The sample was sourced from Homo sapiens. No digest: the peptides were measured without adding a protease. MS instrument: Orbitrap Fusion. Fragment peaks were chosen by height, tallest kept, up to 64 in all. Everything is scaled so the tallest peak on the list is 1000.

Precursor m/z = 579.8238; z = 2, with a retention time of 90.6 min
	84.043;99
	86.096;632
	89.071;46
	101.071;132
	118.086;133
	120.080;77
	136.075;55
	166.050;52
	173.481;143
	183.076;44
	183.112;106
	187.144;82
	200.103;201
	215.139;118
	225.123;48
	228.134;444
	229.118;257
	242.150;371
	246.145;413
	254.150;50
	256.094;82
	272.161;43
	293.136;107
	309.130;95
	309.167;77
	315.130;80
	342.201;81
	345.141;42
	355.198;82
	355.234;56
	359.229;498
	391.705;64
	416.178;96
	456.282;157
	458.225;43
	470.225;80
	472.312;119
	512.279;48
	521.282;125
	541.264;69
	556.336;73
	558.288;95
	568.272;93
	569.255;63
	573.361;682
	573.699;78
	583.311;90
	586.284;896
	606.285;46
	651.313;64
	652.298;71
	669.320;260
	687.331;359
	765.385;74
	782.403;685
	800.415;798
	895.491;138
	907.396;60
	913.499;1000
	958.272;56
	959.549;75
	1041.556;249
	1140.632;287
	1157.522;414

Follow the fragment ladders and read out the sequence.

With m/z 579.8238 and charge 2+, the precursor has a neutral mass of 1157.633 Da.

From a start of water plus a proton (19.018), the y ions read from the C-terminal end:
y1 118.086: +99.068 = V
y2 246.145: +128.059 = Q
y3 359.229: +113.084 = L/I
y4 472.312: +113.083 = L/I
y5 573.361: +101.049 = T
y(n) 959.549: +386.188 = an unresolved gap
Difference between MH+ and the last y ion: 199.09 = a gap (could be A + Q, in either order)

b series from the N-terminal end, starting value H+ (1.007):
b2 200.103: +199.096 = a gap (could be A + Q, in either order)
b3 315.130: +115.027 = D
b4 416.178: +101.048 = T
b6 586.284: +170.106 = a gap (could be A + V, or G + L/I, in either order)
b7 687.331: +101.047 = T
b8 800.415: +113.084 = L/I
b9 913.499: +113.084 = L/I
b10 1041.556: +128.057 = Q
Gap between the last b ion and the whole peptide (MH+, less water): 99.07 = V

From these steps alone: (199.096 Da)DT(170.106 Da)TLLQV. L is written for L/I.

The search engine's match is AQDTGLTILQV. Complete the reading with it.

AQ weighs 199.096, for the gap of 199.096.
GL weighs 170.106, for the gap of 170.106.
The peptide's calculated mass is 1157.629 Da.

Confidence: very high, 99%
Fragment matches:
913.499  b9+
586.284  b6+
800.415  b8+
782.403  b8-H2O+
573.361  y5+
86.096  imm. L/I
359.229  y3+
228.134  y2-H2O+
246.145  y2+
242.150  int. LQ
687.331  b7+
669.320  b7-H2O+
229.118  y2-NH3+
1041.556  b10+
200.103  b2+
456.282  int. TILQ
895.491  b9-H2O+
118.086  y1+
101.071  imm. Q
472.312  y4+
215.139  int. LT
84.043  imm. Q-NH3
416.178  b4+
558.288  a6+
568.272  b6-H2O+
187.144  int. LT-CO
342.201  y3-NH3+
315.130  b3+
959.549  y9+
556.336  y5-NH3+
569.255  b6-NH3+
355.234  int. ILQ
254.150  int. TGL-H2O
183.076  b2-NH3+
272.161  int. TGL
345.141  int. QDT